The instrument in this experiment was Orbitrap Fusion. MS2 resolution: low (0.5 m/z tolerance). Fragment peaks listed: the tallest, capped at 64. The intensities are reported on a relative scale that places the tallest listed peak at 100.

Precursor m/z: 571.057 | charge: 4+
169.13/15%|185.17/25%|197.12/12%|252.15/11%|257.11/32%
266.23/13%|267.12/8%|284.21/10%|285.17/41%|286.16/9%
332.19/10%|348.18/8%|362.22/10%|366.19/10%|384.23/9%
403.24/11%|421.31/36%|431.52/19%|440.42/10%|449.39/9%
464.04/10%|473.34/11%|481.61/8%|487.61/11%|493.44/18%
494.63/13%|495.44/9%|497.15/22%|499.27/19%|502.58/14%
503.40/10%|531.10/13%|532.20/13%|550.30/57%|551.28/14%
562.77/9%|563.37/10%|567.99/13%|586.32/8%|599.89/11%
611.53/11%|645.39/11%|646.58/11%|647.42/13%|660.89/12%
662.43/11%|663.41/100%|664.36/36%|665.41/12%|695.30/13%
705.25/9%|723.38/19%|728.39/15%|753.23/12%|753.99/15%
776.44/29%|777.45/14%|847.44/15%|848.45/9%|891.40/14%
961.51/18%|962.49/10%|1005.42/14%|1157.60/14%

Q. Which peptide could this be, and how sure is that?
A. HFVDSHHQK(+8.01)PVNAIIEHVR(+10.01), 0.99

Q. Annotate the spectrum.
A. 185.17 [y1]; 257.11 [a2]; 266.23 [y2-H2O]; 284.21 [y2]; 285.17 [b2]; 332.19 [y5++]; 362.22 [b6++]; 366.19 [b3-H2O]; 384.23 [b3]; 403.24 [y3-H2O]; 421.31 [y3]; 499.27 [b4]; 531.10 [y9++]; 550.30 [y4]; 551.28 [y4 13C]; 562.77 [b9++]; 586.32 [b5]; 611.53 [b10++]; 645.39 [y5-H2O]; 647.42 [y11++]; 660.89 [b11++]; 663.41 [y5]; 664.36 [y5 13C]; 723.38 [b6]; 776.44 [y6]; 777.45 [y6 13C]; 847.44 [y7]; 961.51 [y8]; 962.49 [y8 13C]; 1157.60 [y10]

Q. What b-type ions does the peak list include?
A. b2, b3, b4, b5, b6, b9, b10 and b11.

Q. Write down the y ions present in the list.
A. y1, y2, y3, y4, y5, y6, y7, y8, y9, y10 and y11.

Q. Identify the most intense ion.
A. The ion observed at m/z 663.41 is y5. It represents the last 5 residues (IEHVR), charge 1+.